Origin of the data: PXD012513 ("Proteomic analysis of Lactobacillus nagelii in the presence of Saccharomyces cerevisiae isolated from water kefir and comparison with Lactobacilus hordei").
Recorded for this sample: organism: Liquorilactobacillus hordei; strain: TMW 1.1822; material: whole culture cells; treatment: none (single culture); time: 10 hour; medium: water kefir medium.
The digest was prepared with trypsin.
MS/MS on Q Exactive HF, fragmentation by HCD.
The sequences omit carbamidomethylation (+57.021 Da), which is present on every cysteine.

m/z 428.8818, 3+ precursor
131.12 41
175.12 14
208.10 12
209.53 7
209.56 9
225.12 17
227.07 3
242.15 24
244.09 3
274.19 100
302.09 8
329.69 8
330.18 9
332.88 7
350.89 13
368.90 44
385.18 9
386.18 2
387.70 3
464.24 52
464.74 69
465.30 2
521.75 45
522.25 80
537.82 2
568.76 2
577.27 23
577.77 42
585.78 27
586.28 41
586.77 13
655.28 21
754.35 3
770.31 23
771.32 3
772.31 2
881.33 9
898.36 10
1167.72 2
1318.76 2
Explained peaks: 175.12 y1; 274.19 y2; 330.18 y6++; 387.70 y7++; 464.74 y9++; 522.25 y10++; 586.28 y11++; 242.15 b2; 577.27 y11-H2O++; 577.77 y11-NH3++; 225.12 b2-NH3; 244.09 int. QD; 386.18 int. DRGG
Leading candidate: LQDGPDRGGN[+0.9840]VR
Reliability: 98%
Modifications: deamidation on N10 | Calculated monoisotopic mass: 1283.6218 Da | Mass error: +1.4 ppm | Explained intensity: 53% | Bond coverage: 7 of 11 | Order not shown by the fragments: G4-P5, R7-N10